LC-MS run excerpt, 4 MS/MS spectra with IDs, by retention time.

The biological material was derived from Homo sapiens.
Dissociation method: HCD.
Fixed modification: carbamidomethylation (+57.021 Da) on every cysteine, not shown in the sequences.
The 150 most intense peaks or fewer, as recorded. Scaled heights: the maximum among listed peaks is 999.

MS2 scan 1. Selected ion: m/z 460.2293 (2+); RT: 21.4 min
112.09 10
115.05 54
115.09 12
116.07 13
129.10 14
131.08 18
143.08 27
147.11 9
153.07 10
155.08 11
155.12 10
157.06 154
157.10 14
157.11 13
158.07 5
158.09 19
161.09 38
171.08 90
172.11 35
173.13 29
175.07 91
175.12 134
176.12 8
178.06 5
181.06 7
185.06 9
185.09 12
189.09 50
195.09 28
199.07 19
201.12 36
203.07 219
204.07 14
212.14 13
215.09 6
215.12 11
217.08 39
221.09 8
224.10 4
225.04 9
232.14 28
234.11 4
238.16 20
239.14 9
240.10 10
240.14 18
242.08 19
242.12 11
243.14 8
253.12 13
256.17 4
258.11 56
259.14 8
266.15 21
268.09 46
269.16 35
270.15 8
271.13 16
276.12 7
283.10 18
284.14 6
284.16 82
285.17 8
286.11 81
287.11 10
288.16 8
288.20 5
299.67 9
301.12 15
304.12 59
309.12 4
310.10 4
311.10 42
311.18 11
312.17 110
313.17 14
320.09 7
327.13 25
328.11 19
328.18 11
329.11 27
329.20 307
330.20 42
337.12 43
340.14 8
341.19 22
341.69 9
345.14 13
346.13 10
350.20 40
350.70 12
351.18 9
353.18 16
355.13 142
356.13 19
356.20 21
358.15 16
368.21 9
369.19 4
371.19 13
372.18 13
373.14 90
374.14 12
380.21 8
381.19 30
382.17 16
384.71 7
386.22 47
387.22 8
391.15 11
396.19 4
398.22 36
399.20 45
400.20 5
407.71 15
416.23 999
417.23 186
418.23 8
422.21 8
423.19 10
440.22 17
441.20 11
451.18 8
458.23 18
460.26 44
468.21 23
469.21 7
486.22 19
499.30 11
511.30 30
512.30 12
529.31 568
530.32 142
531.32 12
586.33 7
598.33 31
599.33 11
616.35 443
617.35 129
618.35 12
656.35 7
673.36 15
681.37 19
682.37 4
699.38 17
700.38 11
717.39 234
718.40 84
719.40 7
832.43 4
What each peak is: y1 175.12 | y2 232.14 | y3 329.20 | y4 416.23 | y5 529.31 | y6 616.35 | y7 717.39 | b2 203.07 | b3 304.12 | b4 391.15 | y1-H2O 157.11 | y1-NH3 158.09 | y2-NH3 215.12 | y3-H2O 311.18 | y3-NH3 312.17 | y4-H2O 398.22 | y4-NH3 399.20 | y5-H2O 511.30 | y6-H2O 598.33 | y6-H2O²⁺ 299.67 | y7-H2O 699.38 | y7-H2O²⁺ 350.20 | y8-H2O²⁺ 407.71 | b2-H2O 185.06 | b3-H2O 286.11 | b4-H2O 373.14 | b5-H2O 486.22 | a2 175.07 | a3 276.12 | internal-PG 155.08 | internal-SP-CO 157.10 | internal-TS-CO 161.09 | internal-TS-H2O 171.08 | internal-SI-CO 173.13 | internal-SP 185.09 | internal-TS 189.09 | internal-DT-H2O 199.07 | internal-SI 201.12 | internal-DT 217.08 | internal-SPG-H2O 224.10 | internal-SPG 242.12 | internal-SIS-H2O 270.15 | internal-SIS 288.16 | imm R-NH3 112.09 | y1 M+1 176.12 | b2 M+1 204.07 | b3-H2O M+1 287.11 | y3-NH3 M+1 313.17 | y3 M+1 330.20 | y7-H2O²⁺ M+1 350.70 | b4-H2O M+1 374.14 | y4-NH3 M+1 400.20 | y4 M+1 417.23 | y4 M+2 418.23 | y5-H2O M+1 512.30 | y5 M+1 530.32 | y5 M+2 531.32 | y6 M+1 617.35 | y6 M+2 618.35 | y7 M+1 718.40 | y7 M+2 719.40
Top candidate: SDTSISPGR
Estimated confidence: confident
Modifications: none | Explained intensity: 73% | Bond coverage: 7 of 8 | Protein's organism: Homo sapiens | Measured neutral mass: 918.444 Da | Order not fixed by the main ion series: S1-D2

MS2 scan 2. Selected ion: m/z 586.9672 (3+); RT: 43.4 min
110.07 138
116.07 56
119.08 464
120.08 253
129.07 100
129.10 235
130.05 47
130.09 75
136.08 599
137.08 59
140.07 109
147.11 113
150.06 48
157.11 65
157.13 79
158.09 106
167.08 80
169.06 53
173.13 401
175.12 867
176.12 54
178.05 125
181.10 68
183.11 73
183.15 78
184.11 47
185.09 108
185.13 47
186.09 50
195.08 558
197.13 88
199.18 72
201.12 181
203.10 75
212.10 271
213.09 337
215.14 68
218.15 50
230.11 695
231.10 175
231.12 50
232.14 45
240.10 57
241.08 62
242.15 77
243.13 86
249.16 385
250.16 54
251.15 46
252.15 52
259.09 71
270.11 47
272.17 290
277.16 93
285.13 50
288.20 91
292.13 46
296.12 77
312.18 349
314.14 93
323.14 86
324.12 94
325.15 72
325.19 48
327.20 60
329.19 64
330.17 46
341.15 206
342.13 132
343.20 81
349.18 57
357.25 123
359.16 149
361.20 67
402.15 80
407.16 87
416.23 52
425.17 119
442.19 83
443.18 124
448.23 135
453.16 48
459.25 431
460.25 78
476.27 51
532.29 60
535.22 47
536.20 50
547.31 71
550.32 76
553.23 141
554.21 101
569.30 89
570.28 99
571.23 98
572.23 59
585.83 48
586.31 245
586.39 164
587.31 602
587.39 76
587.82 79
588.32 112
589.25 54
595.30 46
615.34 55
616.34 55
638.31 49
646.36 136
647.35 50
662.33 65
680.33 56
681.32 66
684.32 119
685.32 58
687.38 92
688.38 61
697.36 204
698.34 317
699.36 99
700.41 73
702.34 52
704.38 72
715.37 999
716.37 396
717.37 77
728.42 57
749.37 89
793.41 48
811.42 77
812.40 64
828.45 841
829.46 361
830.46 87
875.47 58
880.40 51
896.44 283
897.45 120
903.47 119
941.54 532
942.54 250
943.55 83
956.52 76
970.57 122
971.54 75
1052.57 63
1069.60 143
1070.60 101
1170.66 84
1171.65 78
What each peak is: y1 175.12 | y2 312.18 | y3 459.25 | y5 715.37 | y6 828.45 | y7 941.54 | y8 1069.60 | y9 1170.66 | b2 230.11 | b3 359.16 | b5 589.25 | y1-H2O 157.11 | y1-NH3 158.09 | y4-H2O 569.30 | y4-NH3 570.28 | y5-NH3 698.34 | y6-NH3 811.42 | y8-NH3 1052.57 | b2-H2O 212.10 | b2-NH3 213.09 | b3-H2O 341.15 | b3-NH3 342.13 | b4-NH3 443.18 | internal-ET-CO 203.10 | internal-ET 231.10 | internal-QL 242.15 | internal-FH 285.13 | internal-TQL-H2O 325.19 | internal-TQL 343.20 | imm H 110.07 | imm F 120.08 | y1 M+1 176.12 | b2 M+1 231.12 | y3 M+1 460.25 | y5 M+1 716.37 | y5 M+2 717.37 | y6 M+1 829.46 | y6 M+2 830.46 | y7 M+1 942.54 | y8 M+1 1070.60
Top candidate: TQETQ[Deamidated]TQLLQQFHR
Estimated confidence: confident
Modifications: deamidation on Q5 | Explained intensity: 44% | Bond coverage: 10 of 13 | Protein's organism: Homo sapiens | Measured neutral mass: 1757.880 Da | Order not fixed by the main ion series: T1-Q2, T4-Q5

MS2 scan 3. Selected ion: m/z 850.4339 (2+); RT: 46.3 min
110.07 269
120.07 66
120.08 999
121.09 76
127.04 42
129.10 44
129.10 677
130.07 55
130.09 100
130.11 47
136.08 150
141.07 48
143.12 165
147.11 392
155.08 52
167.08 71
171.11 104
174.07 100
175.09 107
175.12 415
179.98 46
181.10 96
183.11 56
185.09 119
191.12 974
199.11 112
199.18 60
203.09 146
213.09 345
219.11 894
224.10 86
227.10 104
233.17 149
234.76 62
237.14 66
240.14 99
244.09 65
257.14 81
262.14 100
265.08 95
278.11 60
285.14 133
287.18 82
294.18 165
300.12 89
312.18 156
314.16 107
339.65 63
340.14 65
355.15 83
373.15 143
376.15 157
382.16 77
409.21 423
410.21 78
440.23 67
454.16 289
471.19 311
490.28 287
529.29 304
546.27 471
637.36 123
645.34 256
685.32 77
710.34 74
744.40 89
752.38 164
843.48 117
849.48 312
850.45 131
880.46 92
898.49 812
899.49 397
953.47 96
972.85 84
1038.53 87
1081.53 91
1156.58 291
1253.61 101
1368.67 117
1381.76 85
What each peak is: y1 147.11 | y2 262.14 | y3 409.21 | y4 546.27 | y5 645.34 | y6 744.40 | y8 898.49 | y11 1156.58 | y13 1368.67 | b2 219.11 | y1-H2O 129.10 | y1-NH3 130.09 | y8-H2O 880.46 | y12-H2O 1253.61 | a2 191.12 | internal-PG 155.08 | internal-PN[Deamidated]-CO 185.09 | internal-PN[Deamidated] 213.09 | internal-VH 237.14 | internal-HF-CO 257.14 | internal-HF 285.14 | internal-PN[Deamidated]S 300.12 | internal-PN[Deamidated]SGN 471.19 | internal-PGVVH 490.28 | imm H 110.07 | imm F 120.08 | imm F M+1 121.09 | y1-H2O M+1 130.11 | y3 M+1 410.21 | y8 M+1 899.49
Top candidate: AFLPN[Deamidated]SGNPGVVHFDK
Estimated confidence: fairly confident
Modifications: deamidation on N5 | Explained intensity: 61% | Bond coverage: 10 of 15 | Protein's organism: Homo sapiens | Measured neutral mass: 1698.853 Da | Order not fixed by the main ion series: A1-F2, P4-N5, S6-N8, P9-G10

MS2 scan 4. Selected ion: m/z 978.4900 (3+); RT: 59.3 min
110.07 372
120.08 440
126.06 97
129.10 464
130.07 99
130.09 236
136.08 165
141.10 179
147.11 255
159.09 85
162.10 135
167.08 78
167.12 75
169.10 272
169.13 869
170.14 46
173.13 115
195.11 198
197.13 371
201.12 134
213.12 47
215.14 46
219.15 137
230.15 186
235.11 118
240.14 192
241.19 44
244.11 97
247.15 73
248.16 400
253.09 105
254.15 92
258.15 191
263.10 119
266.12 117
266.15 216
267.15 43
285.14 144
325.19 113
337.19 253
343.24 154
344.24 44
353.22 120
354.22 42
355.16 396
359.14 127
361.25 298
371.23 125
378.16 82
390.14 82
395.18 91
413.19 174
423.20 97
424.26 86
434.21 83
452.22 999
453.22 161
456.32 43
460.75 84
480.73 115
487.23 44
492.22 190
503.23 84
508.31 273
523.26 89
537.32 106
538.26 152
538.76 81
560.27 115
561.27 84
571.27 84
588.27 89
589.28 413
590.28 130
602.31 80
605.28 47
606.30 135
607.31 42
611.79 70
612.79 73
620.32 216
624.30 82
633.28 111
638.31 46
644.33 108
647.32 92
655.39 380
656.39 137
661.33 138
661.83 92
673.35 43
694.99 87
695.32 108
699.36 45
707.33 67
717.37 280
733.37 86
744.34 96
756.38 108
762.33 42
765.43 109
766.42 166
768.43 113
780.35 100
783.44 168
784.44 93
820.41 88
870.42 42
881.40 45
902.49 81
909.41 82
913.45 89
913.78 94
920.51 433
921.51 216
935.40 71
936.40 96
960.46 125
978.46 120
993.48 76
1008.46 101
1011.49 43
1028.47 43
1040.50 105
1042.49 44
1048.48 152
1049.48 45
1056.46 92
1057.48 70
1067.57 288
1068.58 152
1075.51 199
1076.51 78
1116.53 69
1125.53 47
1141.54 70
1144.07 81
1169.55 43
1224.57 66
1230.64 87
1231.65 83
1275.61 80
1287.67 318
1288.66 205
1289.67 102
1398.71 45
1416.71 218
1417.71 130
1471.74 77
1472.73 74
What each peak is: y1 147.11 | y2 248.16 | y3 361.25 | y4 508.31 | y5 655.39 | y6 783.44 | y7 920.51 | y7²⁺ 460.75 | y8 1067.57 | y9 1230.64 | y10 1287.67 | y10²⁺ 644.33 | y11 1416.71 | b2 197.13 | y1-H2O 129.10 | y1-NH3 130.09 | y2-H2O 230.15 | y3-H2O 343.24 | y6-H2O 765.43 | y6-NH3 766.42 | y7-H2O 902.49 | y11-H2O 1398.71 | a2 169.13 | internal-PAA 240.14 | internal-PPAA 337.19 | internal-PAAD 355.16 | internal-GWD 359.14 | internal-FHQ 413.19 | internal-QFF 423.20 | internal-PPAAD 452.22 | internal-KGWD 487.23 | internal-PAADH 492.22 | internal-FHQF 560.27 | internal-PPAADH 589.28 | internal-PAADHK 620.32 | imm H 110.07 | imm F 120.08 | imm Y 136.08 | imm W 159.09 | a2 M+1 170.14 | y3-H2O M+1 344.24 | internal-PPAAD M+1 453.22 | internal-PPAADH M+1 590.28 | y5 M+1 656.39 | y6 M+1 784.44 | y7 M+1 921.51 | y8 M+1 1068.58 | y11 M+1 1417.71
Top candidate: PVPPAADHKGWDFVEGYFHQFFLTK
Estimated confidence: confident
Modifications: none | Explained intensity: 54% | Bond coverage: 12 of 24 | Protein's organism: Homo sapiens | Measured neutral mass: 2932.448 Da | Order not fixed by the main ion series: P1-V2, P3-V14